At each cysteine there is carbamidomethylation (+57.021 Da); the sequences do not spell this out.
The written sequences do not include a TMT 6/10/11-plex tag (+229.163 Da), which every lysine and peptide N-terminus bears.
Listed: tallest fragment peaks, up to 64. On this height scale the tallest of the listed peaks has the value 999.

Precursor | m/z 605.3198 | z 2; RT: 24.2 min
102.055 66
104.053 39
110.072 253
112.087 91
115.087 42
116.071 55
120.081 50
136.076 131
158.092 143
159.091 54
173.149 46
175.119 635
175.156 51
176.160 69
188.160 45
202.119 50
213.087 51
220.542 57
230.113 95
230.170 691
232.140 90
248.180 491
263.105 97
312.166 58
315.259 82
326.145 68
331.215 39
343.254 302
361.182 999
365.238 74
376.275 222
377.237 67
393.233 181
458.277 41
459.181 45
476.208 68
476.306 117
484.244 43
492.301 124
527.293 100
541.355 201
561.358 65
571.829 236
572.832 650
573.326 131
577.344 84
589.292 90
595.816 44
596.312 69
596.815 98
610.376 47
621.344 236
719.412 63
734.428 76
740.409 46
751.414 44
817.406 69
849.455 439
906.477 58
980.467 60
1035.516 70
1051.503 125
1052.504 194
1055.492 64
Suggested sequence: YVELDGER (very strong)
Modifications: only the fixed ones; Intensity explained: 48%; Bond coverage: 7 of 7; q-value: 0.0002; Neutral mass: 1208.625 Da; Residues whose order the peaks leave open: none
Peak assignments:
102.055 66 immonium E
104.053 39 none
110.072 253 none
112.087 91 immonium R-NH3
115.087 42 none
116.071 55 none
120.081 50 none
136.076 131 immonium Y
158.092 143 y1-NH3
159.091 54 none
173.149 46 none
175.119 635 y1
175.156 51 none
176.160 69 none
188.160 45 none
202.119 50 none
213.087 51 none
220.542 57 none
230.113 95 none
230.170 691 tag ion
232.140 90 none
248.180 491 none
263.105 97 none
312.166 58 none
315.259 82 none
326.145 68 none
331.215 39 none
343.254 302 none
361.182 999 y3
365.238 74 a1
376.275 222 none
377.237 67 none
393.233 181 b1
458.277 41 none
459.181 45 y4-NH3
476.208 68 y4
476.306 117 none
484.244 43 none
492.301 124 b2
527.293 100 none
541.355 201 none
561.358 65 none
571.829 236 none
572.832 650 none
573.326 131 none
577.344 84 none
589.292 90 y5
595.816 44 none
596.312 69 precursor-H2O++
596.815 98 precursor-H2O++ iso1
610.376 47 none
621.344 236 b3
719.412 63 none
734.428 76 b4
740.409 46 none
751.414 44 none
817.406 69 y7
849.455 439 b5
906.477 58 b6
980.467 60 none
1035.516 70 b7
1051.503 125 none
1052.504 194 none
1055.492 64 none

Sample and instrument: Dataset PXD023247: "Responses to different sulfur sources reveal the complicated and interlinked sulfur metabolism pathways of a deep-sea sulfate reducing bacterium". Source organism: Oceanidesulfovibrio marinus. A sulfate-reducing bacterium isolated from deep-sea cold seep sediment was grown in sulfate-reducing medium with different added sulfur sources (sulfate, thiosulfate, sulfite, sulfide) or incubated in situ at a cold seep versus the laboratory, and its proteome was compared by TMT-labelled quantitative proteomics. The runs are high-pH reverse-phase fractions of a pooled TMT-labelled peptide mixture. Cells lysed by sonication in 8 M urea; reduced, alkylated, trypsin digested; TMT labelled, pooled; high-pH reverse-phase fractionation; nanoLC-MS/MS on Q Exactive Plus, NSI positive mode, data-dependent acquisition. The sample: run type: fraction series; strain: CS1; material: cells. Digestion was done with trypsin. The fragmentation method was HCD, and the measurements were made on Q Exactive Plus.